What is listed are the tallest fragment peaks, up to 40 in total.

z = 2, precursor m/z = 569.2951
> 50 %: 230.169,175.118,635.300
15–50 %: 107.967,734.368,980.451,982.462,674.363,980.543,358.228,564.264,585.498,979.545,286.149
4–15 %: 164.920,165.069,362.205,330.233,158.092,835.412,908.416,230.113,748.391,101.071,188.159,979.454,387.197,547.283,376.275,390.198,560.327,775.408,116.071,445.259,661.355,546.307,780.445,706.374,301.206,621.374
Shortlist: {"[+229.1629]-C[+57.0215]SSAVTQR": "almost certain, 99%"}
Elemental formula: C42[13C]4H81N14[15N]O16S
Precursor mass error: -4.8 ppm
Intensity explained: 51%
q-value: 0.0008
Protein match: Breast cancer type 1 susceptibility protein homolog (Brca1, P48754)
Location: 1205-1212
Organism: Mus musculus
Measured neutral mass: 1136.576 Da
Labelled peaks:
101.071,immonium Q
158.092,y1-NH3
175.118,y1
230.169,cleaved tag
286.149,y2-NH3
362.205,a1
387.197,y3-NH3
390.198,b1
564.264,b3
635.300,b4
661.355,y6
706.374,a5
734.368,b5
748.391,y7
835.412,b6

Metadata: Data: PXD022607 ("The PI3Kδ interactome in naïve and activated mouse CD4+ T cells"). Sampled organism(s): Mus musculus. Experimental condition: material: CD4+ T cell blasts; extract: streptavidin affinity purification; mixed: p110δ-AviTag vs control pull-down, unstimulated vs TCR-stimulated. The protease here was trypsin. The instrument in this experiment was Q Exactive Plus; ions were fragmented by HCD.